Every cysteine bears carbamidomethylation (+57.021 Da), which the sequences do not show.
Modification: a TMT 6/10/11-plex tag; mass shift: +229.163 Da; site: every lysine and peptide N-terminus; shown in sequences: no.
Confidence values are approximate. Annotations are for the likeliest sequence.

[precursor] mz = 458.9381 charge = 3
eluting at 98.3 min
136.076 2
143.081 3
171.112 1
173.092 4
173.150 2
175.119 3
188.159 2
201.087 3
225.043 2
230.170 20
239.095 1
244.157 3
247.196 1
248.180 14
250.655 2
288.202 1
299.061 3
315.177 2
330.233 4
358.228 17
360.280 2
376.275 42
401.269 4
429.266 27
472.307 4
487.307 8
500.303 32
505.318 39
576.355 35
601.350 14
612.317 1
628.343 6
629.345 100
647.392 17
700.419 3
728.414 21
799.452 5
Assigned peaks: 629.345 is b4; 376.275 is y1; 505.318 is y2; 576.355 is y3; 500.303 is b3; 429.266 is b2; 728.414 is b5; 230.170 is intact tag; 647.392 is y4; 358.228 is b1; 601.350 is a4; 487.307 is y2-H2O; 799.452 is b6; 472.307 is a3; 401.269 is a2; 330.233 is a1; 173.092 is AE-CO internal; 244.157 is y2-H2O^2; 201.087 is AE internal; 143.081 is AA internal; 700.419 is a5; 171.112 is VA internal; 612.317 is b4-NH3
Best hit: QAAEVAAEK
Match probability: 0.99
Modified residues: only the fixed ones; Chemical formula: C54[13C]8H105N13[15N]2O19; Calculated monoisotopic mass: 1373.7920 Da; Share of listed intensity explained: 90%; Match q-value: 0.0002; Observed mass: 1373.792 Da; Residues the ladder does not order: none

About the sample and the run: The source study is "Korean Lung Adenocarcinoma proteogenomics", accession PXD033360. The material is from Homo sapiens. Proteolysis: trypsin. Acquisition: HCD on Q Exactive.